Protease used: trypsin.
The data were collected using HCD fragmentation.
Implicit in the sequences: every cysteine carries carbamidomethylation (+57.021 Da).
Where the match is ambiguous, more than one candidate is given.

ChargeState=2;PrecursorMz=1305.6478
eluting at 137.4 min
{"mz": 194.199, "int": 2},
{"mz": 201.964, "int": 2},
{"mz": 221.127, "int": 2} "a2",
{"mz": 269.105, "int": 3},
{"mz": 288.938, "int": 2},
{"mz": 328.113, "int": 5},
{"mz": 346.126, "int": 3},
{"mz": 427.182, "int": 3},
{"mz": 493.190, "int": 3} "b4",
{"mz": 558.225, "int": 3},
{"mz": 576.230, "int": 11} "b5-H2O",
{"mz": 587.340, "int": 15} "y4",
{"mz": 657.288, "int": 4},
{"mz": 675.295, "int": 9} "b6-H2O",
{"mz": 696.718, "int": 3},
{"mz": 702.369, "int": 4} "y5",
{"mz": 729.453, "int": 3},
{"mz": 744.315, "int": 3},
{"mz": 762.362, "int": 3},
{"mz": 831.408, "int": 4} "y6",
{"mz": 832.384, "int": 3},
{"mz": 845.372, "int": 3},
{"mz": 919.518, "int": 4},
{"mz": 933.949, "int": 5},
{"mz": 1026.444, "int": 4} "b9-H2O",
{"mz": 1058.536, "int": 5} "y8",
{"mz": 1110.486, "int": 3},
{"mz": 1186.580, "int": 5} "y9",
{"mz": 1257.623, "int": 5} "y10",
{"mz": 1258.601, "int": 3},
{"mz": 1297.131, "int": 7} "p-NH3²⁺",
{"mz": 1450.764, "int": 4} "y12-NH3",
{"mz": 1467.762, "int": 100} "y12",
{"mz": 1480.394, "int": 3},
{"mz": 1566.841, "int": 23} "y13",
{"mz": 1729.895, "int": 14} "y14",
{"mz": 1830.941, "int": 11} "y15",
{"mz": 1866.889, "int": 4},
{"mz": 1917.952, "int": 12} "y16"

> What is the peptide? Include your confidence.
1. TFDETVSTYVPLAQQVEDFHKR | 99%

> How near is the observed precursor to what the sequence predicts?
Calculated m/z 1305.6454 implies an error of +1.9 ppm.